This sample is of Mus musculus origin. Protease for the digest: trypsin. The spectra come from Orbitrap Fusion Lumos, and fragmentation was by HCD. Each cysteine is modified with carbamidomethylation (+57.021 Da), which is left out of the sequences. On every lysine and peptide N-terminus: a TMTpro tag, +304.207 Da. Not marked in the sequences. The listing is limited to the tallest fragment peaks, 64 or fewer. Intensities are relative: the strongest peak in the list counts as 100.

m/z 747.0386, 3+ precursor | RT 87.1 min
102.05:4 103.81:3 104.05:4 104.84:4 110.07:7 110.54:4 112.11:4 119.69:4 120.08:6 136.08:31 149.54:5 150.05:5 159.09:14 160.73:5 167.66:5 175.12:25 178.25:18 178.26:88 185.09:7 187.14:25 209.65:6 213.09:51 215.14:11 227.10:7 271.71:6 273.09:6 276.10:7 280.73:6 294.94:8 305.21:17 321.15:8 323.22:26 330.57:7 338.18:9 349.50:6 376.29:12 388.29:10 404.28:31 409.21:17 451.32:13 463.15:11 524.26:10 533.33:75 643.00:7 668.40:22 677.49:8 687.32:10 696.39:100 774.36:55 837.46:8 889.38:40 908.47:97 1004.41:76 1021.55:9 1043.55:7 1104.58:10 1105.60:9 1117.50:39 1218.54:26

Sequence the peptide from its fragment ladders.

Taking the precursor at m/z 747.0386 with its charge of 3+, we get a neutral mass of 2238.094 Da.

y ladder, read from the C-terminal end, beginning with water plus a proton (19.018):
y1 175.12: +156.10 = R
y2 338.18: +163.06 = Y
y3 524.26: +186.08 = W
y4 687.32: +163.06 = Y
y5 774.36: +87.04 = S
y6 889.38: +115.02 = D
y7 1004.41: +115.03 = D
y8 1117.50: +113.09 = L/I
y9 1218.54: +101.04 = T
The last y ion falls 1020.56 short of MH+, which corresponds to a gap that this step does not resolve

The b series is read from the N-terminus and starts from a proton (1.007):
b1 404.28: +403.27 = V with the terminal +304.21
b2 533.33: +129.05 = E
b3 696.39: +163.06 = Y
b5 908.47: +212.08 = a gap, perhaps D + P
b6 1021.55: +113.08 = L/I

Result: VEY<212.08>LTLDDSYWYR, incomplete where a mass is shown. L = Leu or Ile.

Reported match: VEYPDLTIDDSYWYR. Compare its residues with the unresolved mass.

212.08: PD, 212.080 by calculation
Calculated mass 2238.081 Da; observed 2238.094 Da.

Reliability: firm, 99%
Assigned peaks: 102.05 [immonium E], 136.08 [immonium Y], 159.09 [immonium W], 175.12 [y1+], 185.09 [int(PD-CO)], 187.14 [int(LT-CO)], 213.09 [int(PD)], 215.14 [int(LT)], 305.21 [whole tag], 321.15 [y2-NH3+], 338.18 [y2+], 376.29 [a1+], 404.28 [b1+], 524.26 [y3+], 533.33 [b2+], 668.40 [a3+], 687.32 [y4+], 696.39 [b3+], 774.36 [y5+], 889.38 [y6+], 908.47 [b5+], 1004.41 [y7+], 1021.55 [b6+], 1117.50 [y8+], 1218.54 [y9+]